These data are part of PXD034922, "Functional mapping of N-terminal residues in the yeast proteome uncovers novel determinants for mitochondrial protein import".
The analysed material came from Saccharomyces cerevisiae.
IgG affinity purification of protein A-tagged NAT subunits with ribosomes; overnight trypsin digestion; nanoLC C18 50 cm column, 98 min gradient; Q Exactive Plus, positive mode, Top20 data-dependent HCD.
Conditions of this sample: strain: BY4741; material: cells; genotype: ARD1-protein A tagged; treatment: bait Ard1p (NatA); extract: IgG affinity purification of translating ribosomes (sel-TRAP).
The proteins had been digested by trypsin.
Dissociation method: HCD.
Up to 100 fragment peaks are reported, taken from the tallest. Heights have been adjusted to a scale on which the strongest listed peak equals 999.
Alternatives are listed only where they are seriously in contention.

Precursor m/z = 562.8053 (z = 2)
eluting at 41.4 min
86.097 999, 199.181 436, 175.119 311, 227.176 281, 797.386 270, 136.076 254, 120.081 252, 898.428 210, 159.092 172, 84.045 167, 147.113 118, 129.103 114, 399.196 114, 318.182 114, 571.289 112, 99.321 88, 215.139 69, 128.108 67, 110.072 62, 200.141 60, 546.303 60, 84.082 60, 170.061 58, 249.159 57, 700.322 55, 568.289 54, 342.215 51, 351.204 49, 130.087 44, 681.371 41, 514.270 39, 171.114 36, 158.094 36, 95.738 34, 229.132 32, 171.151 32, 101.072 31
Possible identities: {"ILTPEGYGFK": "99%"}
Formula: C54H81N11O15
Precursor error: +4.2 ppm
Bond coverage: 6 of 9
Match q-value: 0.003
Protein match: U3 small nucleolar RNA-associated protein 22 (UTP22, P53254)
Position in protein: 842-851
Protein's organism: Saccharomyces cerevisiae
Measured neutral mass: 1123.596 Da
Ion assignments: imm(E-H2O) at 84.045 | imm(K-NH3) at 84.082 | imm(L/I) at 86.097 | imm(F) at 120.081 | y1-H2O at 129.103 | y1-NH3 at 130.087 | imm(Y) at 136.076 | y1 at 147.113 | a2 at 199.181 | internal LT at 215.139 | b2 at 227.176 | y3 at 351.204 | y7²⁺ at 399.196 | y4 at 514.270 | y5 at 571.289 | y7 at 797.386 | y8 at 898.428